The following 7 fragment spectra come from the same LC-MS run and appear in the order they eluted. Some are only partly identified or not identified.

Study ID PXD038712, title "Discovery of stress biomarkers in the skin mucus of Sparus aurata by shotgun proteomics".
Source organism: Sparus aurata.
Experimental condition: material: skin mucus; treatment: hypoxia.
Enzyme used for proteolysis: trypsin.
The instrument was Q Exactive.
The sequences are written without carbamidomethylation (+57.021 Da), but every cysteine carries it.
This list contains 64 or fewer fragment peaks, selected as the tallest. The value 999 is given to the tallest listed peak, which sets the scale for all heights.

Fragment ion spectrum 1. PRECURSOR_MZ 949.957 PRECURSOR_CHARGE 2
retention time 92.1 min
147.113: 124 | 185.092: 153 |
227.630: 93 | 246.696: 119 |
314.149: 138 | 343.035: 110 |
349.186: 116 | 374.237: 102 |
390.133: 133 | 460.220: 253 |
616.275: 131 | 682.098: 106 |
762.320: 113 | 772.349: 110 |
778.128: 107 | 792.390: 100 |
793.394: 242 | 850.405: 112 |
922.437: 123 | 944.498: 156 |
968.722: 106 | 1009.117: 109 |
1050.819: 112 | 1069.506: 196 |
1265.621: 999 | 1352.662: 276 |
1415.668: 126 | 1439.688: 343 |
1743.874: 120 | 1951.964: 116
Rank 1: PSFQSSPVFEGVYNNAR (0.90)
Assigned peaks:
147.113: 124 [unassigned] | 185.092: 153 [b2+] |
227.630: 93 [unassigned] | 246.696: 119 [unassigned] |
314.149: 138 [b3-H2O+] | 343.035: 110 [unassigned] |
349.186: 116 [unassigned] | 374.237: 102 [unassigned] |
390.133: 133 [unassigned] | 460.220: 253 [b4+] |
616.275: 131 [b6-H2O+] | 682.098: 106 [unassigned] |
762.320: 113 [unassigned] | 772.349: 110 [unassigned] |
778.128: 107 [unassigned] | 792.390: 100 [unassigned] |
793.394: 242 [y7+] | 850.405: 112 [unassigned] |
922.437: 123 [y8+] | 944.498: 156 [unassigned] |
968.722: 106 [unassigned] | 1009.117: 109 [unassigned] |
1050.819: 112 [unassigned] | 1069.506: 196 [y9+] |
1265.621: 999 [y11+] | 1352.662: 276 [y12+] |
1415.668: 126 [unassigned] | 1439.688: 343 [y13+] |
1743.874: 120 [unassigned] | 1951.964: 116 [unassigned]

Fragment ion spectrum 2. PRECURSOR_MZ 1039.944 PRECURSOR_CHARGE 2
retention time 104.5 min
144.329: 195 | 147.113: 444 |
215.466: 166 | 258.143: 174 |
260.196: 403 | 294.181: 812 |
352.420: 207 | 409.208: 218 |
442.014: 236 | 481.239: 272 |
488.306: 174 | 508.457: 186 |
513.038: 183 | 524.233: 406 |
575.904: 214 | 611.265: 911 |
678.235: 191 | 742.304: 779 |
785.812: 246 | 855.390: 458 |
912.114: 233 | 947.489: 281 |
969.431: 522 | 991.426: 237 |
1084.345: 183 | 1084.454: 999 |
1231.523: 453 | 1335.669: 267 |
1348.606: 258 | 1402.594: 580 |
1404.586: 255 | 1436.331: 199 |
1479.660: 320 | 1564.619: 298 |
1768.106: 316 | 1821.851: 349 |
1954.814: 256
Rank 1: GTTSGLCGNFN[+0.9840]NIMSDDFK (0.90); alternatively GTTSGLCGNFNN[+0.9840]IMSDDFK (0.05)
The peaks do not settle the modification site.
Assigned peaks, assuming the first:
144.329: 195 [unassigned] | 147.113: 444 [y1+] |
215.466: 166 [unassigned] | 258.143: 174 [int(SGL)] |
260.196: 403 [unassigned] | 294.181: 812 [y2+] |
352.420: 207 [unassigned] | 409.208: 218 [y3+] |
442.014: 236 [unassigned] | 481.239: 272 [unassigned] |
488.306: 174 [unassigned] | 508.457: 186 [unassigned] |
513.038: 183 [unassigned] | 524.233: 406 [y4+] |
575.904: 214 [unassigned] | 611.265: 911 [y5+] |
678.235: 191 [unassigned] | 742.304: 779 [y6+] |
785.812: 246 [unassigned] | 855.390: 458 [y7+] |
912.114: 233 [unassigned] | 947.489: 281 [unassigned] |
969.431: 522 [y8+] | 991.426: 237 [unassigned] |
1084.345: 183 [unassigned] | 1084.454: 999 [y9+] |
1231.523: 453 [y10+] | 1335.669: 267 [unassigned] |
1348.606: 258 [unassigned] | 1402.594: 580 [y12+] |
1404.586: 255 [unassigned] | 1436.331: 199 [unassigned] |
1479.660: 320 [unassigned] | 1564.619: 298 [unassigned] |
1768.106: 316 [unassigned] | 1821.851: 349 [unassigned] |
1954.814: 256 [unassigned]

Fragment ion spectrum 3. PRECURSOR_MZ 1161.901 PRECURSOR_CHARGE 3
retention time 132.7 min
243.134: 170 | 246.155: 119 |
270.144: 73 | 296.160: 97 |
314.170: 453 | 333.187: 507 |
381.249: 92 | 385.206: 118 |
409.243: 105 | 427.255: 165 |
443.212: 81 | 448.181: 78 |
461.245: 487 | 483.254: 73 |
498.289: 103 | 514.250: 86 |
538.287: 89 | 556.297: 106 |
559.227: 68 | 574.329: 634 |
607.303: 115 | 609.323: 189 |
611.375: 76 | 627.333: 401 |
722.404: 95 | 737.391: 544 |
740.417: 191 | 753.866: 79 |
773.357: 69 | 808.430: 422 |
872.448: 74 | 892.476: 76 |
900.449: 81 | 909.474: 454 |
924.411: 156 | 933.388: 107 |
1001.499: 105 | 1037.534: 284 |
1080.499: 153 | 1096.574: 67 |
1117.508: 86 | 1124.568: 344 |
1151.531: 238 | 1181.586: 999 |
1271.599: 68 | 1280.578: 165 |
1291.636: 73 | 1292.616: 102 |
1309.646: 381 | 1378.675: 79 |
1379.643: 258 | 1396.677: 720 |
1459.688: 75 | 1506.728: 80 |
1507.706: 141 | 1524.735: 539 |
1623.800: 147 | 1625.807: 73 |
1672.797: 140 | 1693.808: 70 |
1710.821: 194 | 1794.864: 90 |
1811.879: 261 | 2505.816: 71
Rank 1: N[+0.9840]HNHSPLVRRPSFHMNTDRWYDLADLYK (0.15); alternatively NHNHSPLVRR[+0.9840]PSFHMNTDRWYDLADLYK (0.15); alternatively NHNHSPLVR[+0.9840]RPSFHMNTDRWYDLADLYK (0.10); alternatively NHNHSPLVRRPSFHMNTDRWYDLADLYK via the M+1 peak (0.10)
Assigned peaks, assuming the first:
243.134: 170 [unassigned] | 246.155: 119 [unassigned] |
270.144: 73 [unassigned] | 296.160: 97 [y5-H2O++] |
314.170: 453 [unassigned] | 333.187: 507 [unassigned] |
381.249: 92 [unassigned] | 385.206: 118 [unassigned] |
409.243: 105 [unassigned] | 427.255: 165 [unassigned] |
443.212: 81 [unassigned] | 448.181: 78 [unassigned] |
461.245: 487 [unassigned] | 483.254: 73 [unassigned] |
498.289: 103 [unassigned] | 514.250: 86 [unassigned] |
538.287: 89 [y4+] | 556.297: 106 [unassigned] |
559.227: 68 [unassigned] | 574.329: 634 [unassigned] |
607.303: 115 [unassigned] | 609.323: 189 [y5+] |
611.375: 76 [unassigned] | 627.333: 401 [unassigned] |
722.404: 95 [y6+] | 737.391: 544 [unassigned] |
740.417: 191 [unassigned] | 753.866: 79 [unassigned] |
773.357: 69 [unassigned] | 808.430: 422 [unassigned] |
872.448: 74 [unassigned] | 892.476: 76 [unassigned] |
900.449: 81 [unassigned] | 909.474: 454 [unassigned] |
924.411: 156 [unassigned] | 933.388: 107 [unassigned] |
1001.499: 105 [unassigned] | 1037.534: 284 [unassigned] |
1080.499: 153 [unassigned] | 1096.574: 67 [unassigned] |
1117.508: 86 [unassigned] | 1124.568: 344 [unassigned] |
1151.531: 238 [unassigned] | 1181.586: 999 [unassigned] |
1271.599: 68 [unassigned] | 1280.578: 165 [unassigned] |
1291.636: 73 [unassigned] | 1292.616: 102 [y20++] |
1309.646: 381 [unassigned] | 1378.675: 79 [unassigned] |
1379.643: 258 [unassigned] | 1396.677: 720 [unassigned] |
1459.688: 75 [unassigned] | 1506.728: 80 [unassigned] |
1507.706: 141 [unassigned] | 1524.735: 539 [unassigned] |
1623.800: 147 [unassigned] | 1625.807: 73 [unassigned] |
1672.797: 140 [y13+] | 1693.808: 70 [unassigned] |
1710.821: 194 [unassigned] | 1794.864: 90 [b15-NH3+] |
1811.879: 261 [b15+] | 2505.816: 71 [unassigned]

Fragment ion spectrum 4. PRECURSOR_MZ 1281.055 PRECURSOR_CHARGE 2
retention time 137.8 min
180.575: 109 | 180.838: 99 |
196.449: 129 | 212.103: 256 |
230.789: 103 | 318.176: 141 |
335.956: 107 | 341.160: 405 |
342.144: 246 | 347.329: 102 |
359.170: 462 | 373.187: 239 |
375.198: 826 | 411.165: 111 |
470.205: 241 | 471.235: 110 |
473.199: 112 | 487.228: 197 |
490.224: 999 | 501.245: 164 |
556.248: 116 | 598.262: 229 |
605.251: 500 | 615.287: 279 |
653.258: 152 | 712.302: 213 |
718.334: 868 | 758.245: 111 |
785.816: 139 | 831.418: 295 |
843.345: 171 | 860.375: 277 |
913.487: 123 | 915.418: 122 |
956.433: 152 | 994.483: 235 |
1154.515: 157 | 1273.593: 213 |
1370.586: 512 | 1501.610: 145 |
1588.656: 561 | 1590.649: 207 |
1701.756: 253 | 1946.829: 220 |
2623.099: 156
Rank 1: NPFQQNMLSMSECYILDN[+0.9840]GGNK (0.99)
Assigned peaks:
180.575: 109 [unassigned] | 180.838: 99 [unassigned] |
196.449: 129 [unassigned] | 212.103: 256 [b2+] |
230.789: 103 [unassigned] | 318.176: 141 [y3+] |
335.956: 107 [unassigned] | 341.160: 405 [b3-H2O+] |
342.144: 246 [b3-NH3+] | 347.329: 102 [unassigned] |
359.170: 462 [b3+] | 373.187: 239 [int(PFQ)] |
375.198: 826 [y4+] | 411.165: 111 [unassigned] |
470.205: 241 [b4-NH3+] | 471.235: 110 [unassigned] |
473.199: 112 [y5-NH3+] | 487.228: 197 [b4+] |
490.224: 999 [y5+] | 501.245: 164 [int(PFQQ)] |
556.248: 116 [unassigned] | 598.262: 229 [b5-NH3+] |
605.251: 500 [y6+] | 615.287: 279 [b5+] |
653.258: 152 [unassigned] | 712.302: 213 [b6-NH3+] |
718.334: 868 [y7+] | 758.245: 111 [unassigned] |
785.816: 139 [unassigned] | 831.418: 295 [y8+] |
843.345: 171 [b7-NH3+] | 860.375: 277 [b7+] |
913.487: 123 [unassigned] | 915.418: 122 [unassigned] |
956.433: 152 [b8-NH3+] | 994.483: 235 [y9+] |
1154.515: 157 [y10+] | 1273.593: 213 [unassigned] |
1370.586: 512 [y12+] | 1501.610: 145 [unassigned] |
1588.656: 561 [y14+] | 1590.649: 207 [unassigned] |
1701.756: 253 [y15+] | 1946.829: 220 [y17+] |
2623.099: 156 [unassigned]

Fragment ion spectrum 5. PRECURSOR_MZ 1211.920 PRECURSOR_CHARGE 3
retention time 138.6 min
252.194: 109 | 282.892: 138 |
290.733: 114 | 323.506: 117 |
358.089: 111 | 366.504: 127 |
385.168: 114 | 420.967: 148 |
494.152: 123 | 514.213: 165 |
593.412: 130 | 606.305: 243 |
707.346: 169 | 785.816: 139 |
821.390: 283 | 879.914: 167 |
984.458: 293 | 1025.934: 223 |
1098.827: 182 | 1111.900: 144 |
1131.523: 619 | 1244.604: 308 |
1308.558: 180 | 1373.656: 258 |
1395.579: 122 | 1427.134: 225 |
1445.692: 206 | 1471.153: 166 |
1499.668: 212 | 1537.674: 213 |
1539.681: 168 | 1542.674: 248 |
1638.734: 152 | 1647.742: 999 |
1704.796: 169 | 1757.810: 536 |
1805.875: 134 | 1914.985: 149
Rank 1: ILIPLSGSSGETNEVQQTPSEAEIFYNTTGCLR with a sodium ion in place of a proton (+21.982 Da) (unlocalised) (0.40)
Assigned peaks:
252.194: 109 [unassigned] | 282.892: 138 [unassigned] |
290.733: 114 [unassigned] | 323.506: 117 [unassigned] |
358.089: 111 [unassigned] | 366.504: 127 [unassigned] |
385.168: 114 [int(PSEA)] | 420.967: 148 [unassigned] |
494.152: 123 [unassigned] | 514.213: 165 [int(PSEAE)] |
593.412: 130 [unassigned] | 606.305: 243 [y5+] |
707.346: 169 [y6+] | 785.816: 139 [unassigned] |
821.390: 283 [y7+] | 879.914: 167 [unassigned] |
984.458: 293 [y8+] | 1025.934: 223 [unassigned] |
1098.827: 182 [y30+++] | 1111.900: 144 [unassigned] |
1131.523: 619 [y9+] | 1244.604: 308 [y10+] |
1308.558: 180 [unassigned] | 1373.656: 258 [y11+] |
1395.579: 122 [unassigned] | 1427.134: 225 [y25++] |
1445.692: 206 [unassigned] | 1471.153: 166 [unassigned] |
1499.668: 212 [unassigned] | 1537.674: 213 [unassigned] |
1539.681: 168 [unassigned] | 1542.674: 248 [y28++] |
1638.734: 152 [y30-H2O++] | 1647.742: 999 [y30++] |
1704.796: 169 [unassigned] | 1757.810: 536 [y15+] |
1805.875: 134 [unassigned] | 1914.985: 149 [unassigned]

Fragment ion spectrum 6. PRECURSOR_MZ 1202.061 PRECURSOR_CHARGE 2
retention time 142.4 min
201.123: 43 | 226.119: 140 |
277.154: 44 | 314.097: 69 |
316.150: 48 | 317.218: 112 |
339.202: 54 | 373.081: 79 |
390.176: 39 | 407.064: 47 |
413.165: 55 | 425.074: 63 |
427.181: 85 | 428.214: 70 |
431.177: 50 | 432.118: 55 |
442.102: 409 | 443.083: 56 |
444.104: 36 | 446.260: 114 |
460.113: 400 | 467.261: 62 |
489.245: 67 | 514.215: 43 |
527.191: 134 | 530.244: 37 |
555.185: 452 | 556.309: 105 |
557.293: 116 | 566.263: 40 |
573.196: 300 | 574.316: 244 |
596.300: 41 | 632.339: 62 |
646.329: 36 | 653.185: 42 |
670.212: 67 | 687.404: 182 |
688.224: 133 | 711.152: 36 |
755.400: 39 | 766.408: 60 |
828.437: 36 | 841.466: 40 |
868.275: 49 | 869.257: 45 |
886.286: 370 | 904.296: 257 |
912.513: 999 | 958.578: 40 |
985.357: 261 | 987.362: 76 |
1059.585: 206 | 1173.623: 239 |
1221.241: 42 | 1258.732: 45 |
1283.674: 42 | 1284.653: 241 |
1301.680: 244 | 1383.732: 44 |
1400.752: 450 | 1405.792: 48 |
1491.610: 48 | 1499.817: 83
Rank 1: CN[-17.0265]DSLDDTVVQNFPQIQEGLK (0.75)
Assigned peaks:
201.123: 43 [int(SL)] | 226.119: 140 [int(PQ)] |
277.154: 44 [unassigned] | 314.097: 69 [unassigned] |
316.150: 48 [int(DSL)] | 317.218: 112 [y3+] |
339.202: 54 [int(PQI)] | 373.081: 79 [b3+] |
390.176: 39 [int(QNF)] | 407.064: 47 [unassigned] |
413.165: 55 [int(N[-17.0265]DSL)] | 425.074: 63 [unassigned] |
427.181: 85 [unassigned] | 428.214: 70 [int(IQEG)] |
431.177: 50 [int(DSLD)] | 432.118: 55 [a4+] |
442.102: 409 [b4-H2O+] | 443.083: 56 [b4-NH3+] |
444.104: 36 [unassigned] | 446.260: 114 [y4+] |
460.113: 400 [b4+] | 467.261: 62 [int(PQIQ)] |
489.245: 67 [int(VQNF)] | 514.215: 43 [unassigned] |
527.191: 134 [unassigned] | 530.244: 37 [unassigned] |
555.185: 452 [b5-H2O+] | 556.309: 105 [y5-H2O+] |
557.293: 116 [y5-NH3+] | 566.263: 40 [unassigned] |
573.196: 300 [b5+] | 574.316: 244 [y5+] |
596.300: 41 [int(PQIQE)] | 632.339: 62 [unassigned] |
646.329: 36 [unassigned] | 653.185: 42 [unassigned] |
670.212: 67 [b6-H2O+] | 687.404: 182 [y6+] |
688.224: 133 [b6+] | 711.152: 36 [unassigned] |
755.400: 39 [unassigned] | 766.408: 60 [unassigned] |
828.437: 36 [unassigned] | 841.466: 40 [unassigned] |
868.275: 49 [unassigned] | 869.257: 45 [unassigned] |
886.286: 370 [b8-H2O+] | 904.296: 257 [b8+] |
912.513: 999 [y8+] | 958.578: 40 [unassigned] |
985.357: 261 [b9-H2O+] | 987.362: 76 [unassigned] |
1059.585: 206 [y9+] | 1173.623: 239 [y10+] |
1221.241: 42 [unassigned] | 1258.732: 45 [unassigned] |
1283.674: 42 [y11-H2O+] | 1284.653: 241 [y11-NH3+] |
1301.680: 244 [y11+] | 1383.732: 44 [y12-NH3+] |
1400.752: 450 [y12+] | 1405.792: 48 [unassigned] |
1491.610: 48 [b13+] | 1499.817: 83 [y13+]

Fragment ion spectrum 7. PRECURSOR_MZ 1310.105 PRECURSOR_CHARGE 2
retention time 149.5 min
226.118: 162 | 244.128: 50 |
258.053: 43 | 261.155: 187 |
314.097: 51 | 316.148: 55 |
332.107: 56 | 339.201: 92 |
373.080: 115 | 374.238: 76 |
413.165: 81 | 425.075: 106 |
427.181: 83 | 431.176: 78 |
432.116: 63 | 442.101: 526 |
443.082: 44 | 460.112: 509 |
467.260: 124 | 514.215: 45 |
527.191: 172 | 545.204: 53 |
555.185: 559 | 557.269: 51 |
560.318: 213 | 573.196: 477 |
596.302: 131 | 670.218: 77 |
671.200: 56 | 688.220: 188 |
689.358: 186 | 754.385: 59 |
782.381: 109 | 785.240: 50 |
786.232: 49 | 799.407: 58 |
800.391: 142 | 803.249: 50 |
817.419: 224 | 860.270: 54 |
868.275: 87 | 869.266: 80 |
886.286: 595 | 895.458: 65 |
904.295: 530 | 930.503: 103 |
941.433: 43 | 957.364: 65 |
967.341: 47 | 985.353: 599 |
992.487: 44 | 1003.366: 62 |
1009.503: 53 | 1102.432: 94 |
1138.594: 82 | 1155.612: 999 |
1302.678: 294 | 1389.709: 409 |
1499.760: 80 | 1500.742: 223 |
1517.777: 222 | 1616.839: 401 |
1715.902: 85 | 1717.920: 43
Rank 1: CN[-17.0265]DSLDDTVVQSFPQIQEWLNK (0.75)
Assigned peaks:
226.118: 162 [int(PQ)] | 244.128: 50 [y2-NH3+] |
258.053: 43 [b2+] | 261.155: 187 [y2+] |
314.097: 51 [int(DDT-H2O)] | 316.148: 55 [int(DSL)] |
332.107: 56 [int(DDT)] | 339.201: 92 [int(PQI)] |
373.080: 115 [b3+] | 374.238: 76 [y3+] |
413.165: 81 [int(N[-17.0265]DSL)] | 425.075: 106 [unassigned] |
427.181: 83 [unassigned] | 431.176: 78 [int(DSLD)] |
432.116: 63 [a4+] | 442.101: 526 [b4-H2O+] |
443.082: 44 [b4-NH3+] | 460.112: 509 [b4+] |
467.260: 124 [int(PQIQ)] | 514.215: 45 [unassigned] |
527.191: 172 [unassigned] | 545.204: 53 [a5+] |
555.185: 559 [b5-H2O+] | 557.269: 51 [int(IQEW)] |
560.318: 213 [y4+] | 573.196: 477 [b5+] |
596.302: 131 [int(PQIQE)] | 670.218: 77 [b6-H2O+] |
671.200: 56 [b6-NH3+] | 688.220: 188 [b6+] |
689.358: 186 [y5+] | 754.385: 59 [unassigned] |
782.381: 109 [int(PQIQEW)] | 785.240: 50 [b7-H2O+] |
786.232: 49 [unassigned] | 799.407: 58 [y6-H2O+] |
800.391: 142 [y6-NH3+] | 803.249: 50 [b7+] |
817.419: 224 [y6+] | 860.270: 54 [unassigned] |
868.275: 87 [unassigned] | 869.266: 80 [unassigned] |
886.286: 595 [b8-H2O+] | 895.458: 65 [unassigned] |
904.295: 530 [b8+] | 930.503: 103 [y7+] |
941.433: 43 [unassigned] | 957.364: 65 [unassigned] |
967.341: 47 [unassigned] | 985.353: 599 [b9-H2O+] |
992.487: 44 [unassigned] | 1003.366: 62 [b9+] |
1009.503: 53 [unassigned] | 1102.432: 94 [b10+] |
1138.594: 82 [y9-NH3+] | 1155.612: 999 [y9+] |
1302.678: 294 [y10+] | 1389.709: 409 [y11+] |
1499.760: 80 [y12-H2O+] | 1500.742: 223 [y12-NH3+] |
1517.777: 222 [y12+] | 1616.839: 401 [y13+] |
1715.902: 85 [y14+] | 1717.920: 43 [unassigned]